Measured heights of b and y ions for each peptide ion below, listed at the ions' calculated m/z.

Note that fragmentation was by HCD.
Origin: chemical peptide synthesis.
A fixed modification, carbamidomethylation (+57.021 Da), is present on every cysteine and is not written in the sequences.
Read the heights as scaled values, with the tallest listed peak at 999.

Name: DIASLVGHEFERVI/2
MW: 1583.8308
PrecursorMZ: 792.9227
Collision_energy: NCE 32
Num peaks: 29
229.118 360 b_2
300.155 260 b_3
387.187 310 b_4
387.271 90 y_3
397.214 10 b_8^2
465.246 110 y_7^2
493.756 110 y_8^2
500.271 110 b_5
516.314 70 y_4
543.291 160 y_9^2
599.340 50 b_6
599.833 130 y_10^2
643.349 260 y_11^2
656.361 20 b_7
663.382 160 y_5
677.841 170 b_12^2
678.867 330 y_12^2
727.375 90 b_13^2
735.409 90 y_13^2
792.425 270 y_6
793.420 949 b_8
922.463 50 b_9
929.484 260 y_7
986.505 999 y_8
1069.531 20 b_10
1085.574 529 y_9
1198.658 140 y_10
1285.690 140 y_11
1356.727 100 y_12

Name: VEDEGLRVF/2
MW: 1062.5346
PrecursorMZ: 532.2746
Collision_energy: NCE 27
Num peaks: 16
166.086 100 y_1
229.118 420 b_2
265.155 50 y_2
344.145 110 b_3
400.201 20 b_7^2
421.256 100 y_3
449.735 20 b_8^2
473.188 30 b_4
482.740 20 y_8^2
534.340 40 y_4
591.361 280 y_5
720.404 190 y_6
799.394 70 b_7
835.431 999 y_7
898.463 40 b_8
964.473 260 y_8

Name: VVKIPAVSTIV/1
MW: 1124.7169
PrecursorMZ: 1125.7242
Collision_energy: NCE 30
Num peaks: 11
199.144 60 b_2
327.239 260 b_3
440.323 919 b_4
608.413 140 b_6
686.408 999 y_7
707.481 310 b_7
794.513 60 b_8
799.492 120 y_8
895.561 150 b_9
927.587 140 y_9
1008.645 200 b_10

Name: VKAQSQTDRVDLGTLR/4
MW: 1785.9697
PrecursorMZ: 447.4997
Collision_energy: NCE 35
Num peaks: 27
175.119 629 y_1
195.129 50 y_3^2
223.640 10 y_4^2
228.171 250 b_2
257.653 60 b_5^2
288.203 360 y_2
299.208 100 b_3
389.251 290 y_3
427.266 50 b_4
446.272 739 y_4
465.280 450 y_8^2
507.770 20 b_9^2
514.298 80 b_5
522.793 310 y_9^2
557.304 80 b_10^2
559.356 400 y_5
563.308 140 y_15^3
573.317 999 y_10^2
614.818 120 b_11^2
637.347 120 y_11^2
642.357 20 b_6
674.383 100 y_6
680.863 150 y_12^2
744.892 60 y_13^2
773.452 50 y_7
780.410 140 y_14^2
858.432 20 b_8

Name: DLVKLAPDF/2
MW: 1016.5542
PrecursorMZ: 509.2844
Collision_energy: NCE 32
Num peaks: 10
166.086 999 y_1
229.118 749 b_2
281.113 230 y_2
328.187 220 b_3
378.166 749 y_3
569.366 390 b_5
640.403 979 b_6
690.382 430 y_6
789.451 589 y_7
852.483 420 b_8

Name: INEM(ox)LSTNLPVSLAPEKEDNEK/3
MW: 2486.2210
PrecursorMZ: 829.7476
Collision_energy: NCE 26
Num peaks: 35
147.113 30 y_1
228.134 260 b_2
276.155 20 y_2
357.177 160 b_3
381.685 10 y_6^2
390.198 50 y_3
494.733 160 y_8^2
504.212 200 b_4
505.225 50 y_4
530.251 80 y_9^2
586.793 20 y_10^2
617.296 90 b_5
630.309 40 y_11^2
634.268 20 y_5
704.328 30 b_6
728.370 420 y_13^2
762.363 20 y_6
784.912 140 y_14^2
805.376 20 b_7
841.933 210 y_15^2
892.457 380 y_16^2
919.419 50 b_8
935.973 999 y_17^2
988.458 410 y_8
992.515 450 y_18^2
1032.503 110 b_9
1059.495 170 y_9
1066.033 280 y_19^2
1130.554 290 y_20^2
1172.579 40 y_10
1187.576 80 y_21^2
1259.611 100 y_11
1358.680 20 y_12
1455.733 240 y_13
1568.817 20 y_14

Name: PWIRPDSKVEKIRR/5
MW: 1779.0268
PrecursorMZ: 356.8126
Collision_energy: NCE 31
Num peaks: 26
175.119 360 y_1
222.656 20 y_3^2
267.508 20 y_6^3
277.166 20 b_4^2
284.139 90 b_2
286.703 280 y_4^2
310.207 30 y_7^3
331.220 30 y_2
339.217 250 y_8^3
351.224 519 y_5^2
383.206 100 b_6^2
397.223 20 b_3
400.759 999 y_6^2
409.910 40 y_10^3
426.722 20 b_7^2
444.304 40 y_3
461.944 130 y_11^3
464.806 90 y_7^2
499.639 629 y_12^3
508.322 140 y_8^2
553.325 10 b_4
565.836 40 y_9^2
572.399 30 y_4
614.362 120 y_10^2
701.442 30 y_5
765.404 10 b_6

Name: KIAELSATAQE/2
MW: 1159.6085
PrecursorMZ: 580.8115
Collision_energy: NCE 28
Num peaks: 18
148.060 999 y_1
242.186 70 b_2
276.119 539 y_2
313.223 70 b_3
347.156 130 y_3
407.737 160 b_8^2
442.266 110 b_4
443.256 160 b_9^2
448.204 80 y_4
507.285 190 b_10^2
555.350 350 b_5
606.273 140 y_6
642.382 120 b_6
713.419 310 b_7
719.357 90 y_7
814.467 629 b_8
885.504 799 b_9
1013.563 410 b_10

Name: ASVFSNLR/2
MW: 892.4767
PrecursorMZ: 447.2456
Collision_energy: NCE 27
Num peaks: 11
159.076 90 b_2
175.119 30 y_1
258.145 30 b_3
288.203 10 y_2
318.677 50 y_5^2
368.211 40 y_6^2
402.246 60 y_3
489.278 470 y_4
636.346 999 y_5
735.415 230 y_6
822.447 50 y_7

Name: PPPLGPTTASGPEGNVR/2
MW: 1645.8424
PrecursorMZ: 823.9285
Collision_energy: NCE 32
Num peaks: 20
175.119 20 y_1
195.113 50 b_2
405.250 30 b_4
445.252 50 y_4
462.271 20 b_5
593.297 20 y_12^2
621.807 20 y_13^2
671.347 30 y_6
726.876 160 y_15^2
728.369 40 y_7
775.402 999 y_16^2
815.401 70 y_8
886.438 50 y_9
987.485 40 y_10
1088.533 20 y_11
1185.586 120 y_12
1242.607 160 y_13
1355.691 60 y_14
1452.744 240 y_15
1549.797 20 y_16

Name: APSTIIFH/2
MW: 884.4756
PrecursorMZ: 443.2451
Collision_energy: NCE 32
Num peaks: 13
156.077 999 y_1
169.097 250 b_2
256.129 40 b_3
265.160 20 y_4^2
303.145 839 y_2
357.177 20 b_4
407.727 440 y_7^2
416.229 320 y_3
470.261 20 b_5
529.313 160 y_4
630.361 260 y_5
717.393 539 y_6
814.446 50 y_7

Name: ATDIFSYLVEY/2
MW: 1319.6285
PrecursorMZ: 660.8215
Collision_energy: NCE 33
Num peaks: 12
173.092 111 b_2
182.081 999 y_1
288.119 365 b_3
311.124 159 y_2
401.203 206 b_4
410.192 63 y_3
523.276 16 y_4
548.271 63 b_5
635.304 63 b_6
798.367 174 b_7
911.451 111 b_8
1010.519 16 b_9

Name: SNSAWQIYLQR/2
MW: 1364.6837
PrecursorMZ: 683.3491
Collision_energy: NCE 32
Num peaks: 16
175.119 220 y_1
202.082 509 b_2
289.114 270 b_3
303.178 170 y_2
360.151 120 b_4
416.262 280 y_3
503.777 40 y_7^2
546.231 90 b_5
579.325 749 y_4
674.289 30 b_6
692.409 719 y_5
787.373 30 b_7
820.468 989 y_6
1006.547 999 y_7
1077.584 280 y_8
1164.616 320 y_9